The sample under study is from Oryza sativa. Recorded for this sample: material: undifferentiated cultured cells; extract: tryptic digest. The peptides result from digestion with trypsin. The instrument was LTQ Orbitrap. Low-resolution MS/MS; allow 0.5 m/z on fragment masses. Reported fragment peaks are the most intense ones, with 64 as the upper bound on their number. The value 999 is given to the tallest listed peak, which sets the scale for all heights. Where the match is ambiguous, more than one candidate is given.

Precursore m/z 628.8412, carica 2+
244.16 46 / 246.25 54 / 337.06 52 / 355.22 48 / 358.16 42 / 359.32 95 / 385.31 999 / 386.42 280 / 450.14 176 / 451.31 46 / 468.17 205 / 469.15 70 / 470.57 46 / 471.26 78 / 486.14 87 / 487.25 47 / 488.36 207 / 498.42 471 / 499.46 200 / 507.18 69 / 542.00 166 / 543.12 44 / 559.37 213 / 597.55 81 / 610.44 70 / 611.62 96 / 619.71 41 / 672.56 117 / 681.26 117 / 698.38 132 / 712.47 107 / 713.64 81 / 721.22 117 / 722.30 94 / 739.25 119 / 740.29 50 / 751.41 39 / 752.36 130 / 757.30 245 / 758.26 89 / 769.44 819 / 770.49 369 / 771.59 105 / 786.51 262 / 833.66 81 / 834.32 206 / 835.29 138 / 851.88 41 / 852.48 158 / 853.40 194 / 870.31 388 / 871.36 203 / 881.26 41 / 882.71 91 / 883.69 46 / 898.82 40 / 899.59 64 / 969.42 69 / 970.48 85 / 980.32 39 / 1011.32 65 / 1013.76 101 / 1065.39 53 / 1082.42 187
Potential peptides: {"GWNLNLAELAR": "99%"}
PTMs: none
Theoretical neutral mass: 1255.6673 Da
Error: +0.4 ppm
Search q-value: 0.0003
Stretches of unproven order: G1-W2, A10-R11
Marked peaks:
244.16 46 b2 / 246.25 54 y2 / 337.06 52 ? / 355.22 48 ? / 358.16 42 b3 / 359.32 95 y3 / 385.31 999 ? / 386.42 280 ? / 450.14 176 ? / 451.31 46 ? / 468.17 205 ? / 469.15 70 ? / 470.57 46 ? / 471.26 78 ? / 486.14 87 ? / 487.25 47 ? / 488.36 207 y4 / 498.42 471 y9-H2O++ / 499.46 200 ? / 507.18 69 ? / 542.00 166 ? / 543.12 44 ? / 559.37 213 y5 / 597.55 81 ? / 610.44 70 ? / 611.62 96 ? / 619.71 41 ? / 672.56 117 y6 / 681.26 117 ? / 698.38 132 b6 / 712.47 107 ? / 713.64 81 ? / 721.22 117 ? / 722.30 94 ? / 739.25 119 ? / 740.29 50 ? / 751.41 39 b7-H2O / 752.36 130 b7-NH3 / 757.30 245 ? / 758.26 89 ? / 769.44 819 b7 / 770.49 369 b7 M+1 / 771.59 105 ? / 786.51 262 y7 / 833.66 81 ? / 834.32 206 ? / 835.29 138 ? / 851.88 41 ? / 852.48 158 ? / 853.40 194 ? / 870.31 388 ? / 871.36 203 ? / 881.26 41 ? / 882.71 91 ? / 883.69 46 ? / 898.82 40 ? / 899.59 64 y8 / 969.42 69 ? / 970.48 85 ? / 980.32 39 ? / 1011.32 65 ? / 1013.76 101 ? / 1065.39 53 ? / 1082.42 187 ?